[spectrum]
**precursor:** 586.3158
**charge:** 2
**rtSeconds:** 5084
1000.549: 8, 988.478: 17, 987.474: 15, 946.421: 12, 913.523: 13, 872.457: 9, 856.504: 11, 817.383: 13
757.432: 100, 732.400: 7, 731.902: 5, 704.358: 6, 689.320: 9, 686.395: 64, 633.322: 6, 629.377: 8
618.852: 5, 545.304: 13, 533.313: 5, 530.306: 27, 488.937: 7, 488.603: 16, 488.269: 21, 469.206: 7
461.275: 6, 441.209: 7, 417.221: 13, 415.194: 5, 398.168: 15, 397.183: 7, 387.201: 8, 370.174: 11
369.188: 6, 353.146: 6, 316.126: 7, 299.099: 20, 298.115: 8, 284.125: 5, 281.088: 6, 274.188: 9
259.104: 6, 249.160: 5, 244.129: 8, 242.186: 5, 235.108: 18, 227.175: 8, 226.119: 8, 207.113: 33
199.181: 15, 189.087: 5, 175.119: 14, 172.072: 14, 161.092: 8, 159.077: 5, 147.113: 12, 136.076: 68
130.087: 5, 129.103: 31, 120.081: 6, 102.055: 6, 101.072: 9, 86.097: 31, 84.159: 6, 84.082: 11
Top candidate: GNSGVAGVIQNR (confidence 0.99)
Formula: C47H82N18O17
Monoisotopic mass: 1170.6105 Da
Mass error: +5.6 ppm
Intensity explained: 47%
Cleavages seen: 9 of 11
Assignments:
m/z 175.119: y(1) +R
m/z 417.221: y(3) +QN
m/z 530.306: y(4) +I
m/z 629.377: y(5) +V
m/z 686.395: y(6) +G
m/z 757.432: y(7) +A
m/z 856.504: y(8) +V
m/z 913.523: y(9) +G
m/z 1000.549: y(10) +S
m/z 172.072: b(2) +GN
m/z 259.104: b(3) +S
m/z 316.126: b(4) +G
m/z 415.194: b(5) +V
m/z 298.115: b(4)-H2O
m/z 299.099: b(4)-NH3
m/z 397.183: b(5)-H2O
m/z 398.168: b(5)-NH3
m/z 469.206: b(6)-NH3
m/z 387.201: a(5)
m/z 226.119: int SGV-H2O
m/z 244.129: int SGV
m/z 86.097: imm. L/I
m/z 101.072: imm. Q
Likely also present: YAYLKQPGEAGDSQVK [z=3] - y(1) 147.113, b(2) 235.108, y(4) 461.275, y(6) 633.322, y(7) 704.358, y(10) 987.474

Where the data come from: Sample details: organism: Synechococcus; treatment: cyanophage infection. Protein cleavage by trypsin. Instrument and fragmentation method: Q Exactive, HCD.